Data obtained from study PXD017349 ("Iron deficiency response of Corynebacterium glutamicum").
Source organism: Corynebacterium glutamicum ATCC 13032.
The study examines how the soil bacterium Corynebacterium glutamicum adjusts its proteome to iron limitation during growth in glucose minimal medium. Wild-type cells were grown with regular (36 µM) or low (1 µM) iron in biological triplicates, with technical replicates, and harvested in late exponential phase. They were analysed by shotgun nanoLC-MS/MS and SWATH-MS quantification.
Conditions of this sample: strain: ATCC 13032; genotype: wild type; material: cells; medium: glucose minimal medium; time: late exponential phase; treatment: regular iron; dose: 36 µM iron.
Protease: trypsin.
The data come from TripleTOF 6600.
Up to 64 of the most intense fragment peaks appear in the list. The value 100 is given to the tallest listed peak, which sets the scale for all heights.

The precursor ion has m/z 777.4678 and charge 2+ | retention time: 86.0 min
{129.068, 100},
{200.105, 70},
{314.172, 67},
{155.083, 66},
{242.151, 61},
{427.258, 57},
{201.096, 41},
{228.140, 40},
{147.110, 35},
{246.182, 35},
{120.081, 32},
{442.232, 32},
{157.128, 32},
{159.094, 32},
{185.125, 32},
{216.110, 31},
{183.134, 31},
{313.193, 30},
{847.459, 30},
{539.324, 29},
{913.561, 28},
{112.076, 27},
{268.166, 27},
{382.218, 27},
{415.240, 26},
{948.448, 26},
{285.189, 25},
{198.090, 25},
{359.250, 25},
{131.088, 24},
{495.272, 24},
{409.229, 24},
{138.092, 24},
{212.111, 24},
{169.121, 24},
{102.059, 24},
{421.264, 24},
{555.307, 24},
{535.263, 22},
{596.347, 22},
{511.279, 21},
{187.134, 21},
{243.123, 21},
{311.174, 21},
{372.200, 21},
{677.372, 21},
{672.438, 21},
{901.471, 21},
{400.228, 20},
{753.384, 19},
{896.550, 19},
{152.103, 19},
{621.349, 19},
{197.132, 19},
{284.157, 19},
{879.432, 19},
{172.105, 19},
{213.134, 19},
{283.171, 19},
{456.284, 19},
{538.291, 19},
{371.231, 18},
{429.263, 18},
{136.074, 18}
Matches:
  GAALNTIQIAELLVK (confidence 90%)
Formula: C70H124N18O21
Precursor mass error: +1.4 ppm
Matched intensity: 18%
Cleavages seen: 6 of 14
Source protein: Aspartate-semialdehyde dehydrogenase (asd, P0C1D8)
Location: 330-344
Protein's organism: Corynebacterium glutamicum
Neutral mass: 1552.921 Da
Peak labels: b2 = 129.068; b3 = 200.105; y2 = 246.182; b4 = 313.193; b5-H2O = 409.229; y6 = 672.438; y8-NH3 = 896.550; y8 = 913.561